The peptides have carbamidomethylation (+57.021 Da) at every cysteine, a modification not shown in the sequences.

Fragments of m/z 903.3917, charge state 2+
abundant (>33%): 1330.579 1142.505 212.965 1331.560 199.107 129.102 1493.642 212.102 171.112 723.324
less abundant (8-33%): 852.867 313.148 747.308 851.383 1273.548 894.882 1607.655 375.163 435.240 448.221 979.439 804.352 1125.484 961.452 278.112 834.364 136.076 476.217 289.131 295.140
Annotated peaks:
| m/z | ion |
|---|---|
| 129.10 | y1-H2O |
| 136.08 | immonium Y |
| 171.11 | a2 |
| 199.11 | b2 |
| 212.10 | internal-PN |
| 278.11 | internal-NY |
| 289.13 | internal-CK |
| 295.14 | b3-H2O |
| 313.15 | b3 |
| 375.16 | internal-PNY |
| 435.24 | y3 |
| 448.22 | a4 |
| 476.22 | b4 |
| 723.32 | y5 |
| 747.31 | y11 2+ |
| 804.35 | y12 2+ |
| 834.36 | y6-NH3 |
| 851.38 | y6 |
| 852.87 | y13 2+ |
| 894.88 | precursor-NH3 2+ |
| 979.44 | y7 |
| 1125.48 | y8-NH3 |
| 1142.51 | y8 |
| 1273.55 | y9 |
| 1330.58 | y10 |
| 1493.64 | y11 |
| 1607.66 | y12 |
Ranking:
1. TPNYGMYQQCQCKK	near certain, 99%
Modified residues: only the fixed ones
Formula: C75H116N22O24S3
Theoretical neutral mass: 1804.7695 Da
Explained intensity: 84%
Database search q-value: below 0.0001
Source protein: Cellulase (DPMN_050895, A0A9D4HNF6)
Location: 185-198
Organism: Dreissena polymorpha
Residues the ladder does not order: C10-Q11, C12-K14

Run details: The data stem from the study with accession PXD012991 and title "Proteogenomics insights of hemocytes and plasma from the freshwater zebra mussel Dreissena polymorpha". Biological source: Dreissena polymorpha. The proteins underwent trypsin digestion. Tandem mass spectra were obtained on Q Exactive.